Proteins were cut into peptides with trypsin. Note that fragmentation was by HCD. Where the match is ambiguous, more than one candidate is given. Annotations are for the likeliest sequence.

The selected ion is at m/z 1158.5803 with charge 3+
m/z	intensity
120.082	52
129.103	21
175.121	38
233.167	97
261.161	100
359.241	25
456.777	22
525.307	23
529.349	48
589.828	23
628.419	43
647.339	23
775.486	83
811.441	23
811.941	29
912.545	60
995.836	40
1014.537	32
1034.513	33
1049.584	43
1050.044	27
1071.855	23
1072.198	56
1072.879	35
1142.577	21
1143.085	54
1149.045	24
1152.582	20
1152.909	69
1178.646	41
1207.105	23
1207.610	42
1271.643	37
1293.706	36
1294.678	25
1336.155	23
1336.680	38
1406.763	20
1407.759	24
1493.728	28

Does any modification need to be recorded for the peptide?
No.

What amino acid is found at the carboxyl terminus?
The residue is arginine (R).

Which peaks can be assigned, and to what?
120.082 -> immonium F | 175.121 -> y1 | 233.167 -> a2 | 261.161 -> b2 | 359.241 -> y3 | 456.777 -> y8²⁺ | 525.307 -> y9²⁺ | 529.349 -> y5 | 589.828 -> y10²⁺ | 628.419 -> y6 | 647.339 -> y11²⁺ | 775.486 -> y7 | 811.441 -> y14²⁺ | 811.941 -> y14²⁺ M+1 | 912.545 -> y8 | 1071.855 -> y27³⁺ | 1072.198 -> y27³⁺ M+1 | 1142.577 -> y19²⁺ | 1143.085 -> y19²⁺ M+1 | 1152.582 -> precursor-H2O³⁺ | 1152.909 -> precursor-NH3³⁺ | 1178.646 -> y10 | 1207.105 -> y20²⁺ | 1207.610 -> y20²⁺ M+1 | 1406.763 -> y12 | 1407.759 -> y12 M+1

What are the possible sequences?
LFLDGEEEKEWAFEESKIDEHHFVAVALR 99%